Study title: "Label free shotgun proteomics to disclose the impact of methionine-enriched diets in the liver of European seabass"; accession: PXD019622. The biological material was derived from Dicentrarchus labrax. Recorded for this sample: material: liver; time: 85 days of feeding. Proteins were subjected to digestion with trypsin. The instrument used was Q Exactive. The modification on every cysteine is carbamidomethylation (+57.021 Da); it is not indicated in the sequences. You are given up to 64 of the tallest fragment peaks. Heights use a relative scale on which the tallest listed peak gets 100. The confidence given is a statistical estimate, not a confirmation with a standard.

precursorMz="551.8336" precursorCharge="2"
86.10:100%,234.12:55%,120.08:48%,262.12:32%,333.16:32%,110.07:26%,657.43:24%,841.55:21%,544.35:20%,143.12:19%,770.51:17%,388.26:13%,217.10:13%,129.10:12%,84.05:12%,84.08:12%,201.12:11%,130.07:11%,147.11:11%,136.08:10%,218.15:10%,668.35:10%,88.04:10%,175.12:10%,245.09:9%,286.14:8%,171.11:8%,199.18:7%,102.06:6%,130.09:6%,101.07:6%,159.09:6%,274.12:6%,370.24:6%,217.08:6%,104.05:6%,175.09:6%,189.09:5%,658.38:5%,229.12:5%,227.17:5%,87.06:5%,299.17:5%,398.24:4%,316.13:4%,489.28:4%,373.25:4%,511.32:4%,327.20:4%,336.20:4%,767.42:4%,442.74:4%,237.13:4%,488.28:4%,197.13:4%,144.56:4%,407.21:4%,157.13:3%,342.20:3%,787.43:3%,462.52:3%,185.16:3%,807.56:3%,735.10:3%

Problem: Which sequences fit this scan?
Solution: NFALLGVGLAK (confidence 99%)

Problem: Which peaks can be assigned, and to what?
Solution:
84.08,immonium K-NH3
86.10,immonium L/I
87.06,a1
120.08,immonium F
129.10,y1-H2O
130.09,y1-NH3
143.12,int. LG-CO
147.11,y1
171.11,int. LG
199.18,int. LL-CO
201.12,y2-NH3
218.15,y2
227.17,int. LL
234.12,a2
245.09,b2-NH3
262.12,b2
316.13,b3-NH3
327.20,int. LGVG
333.16,b3
370.24,y4-H2O
388.26,y4
544.35,y6
657.43,y7
770.51,y8
841.55,y9

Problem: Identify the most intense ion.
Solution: Identity of m/z 86.10: immonium L/I - the immonium ion of leucine or isoleucine.

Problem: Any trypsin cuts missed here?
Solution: None were missed.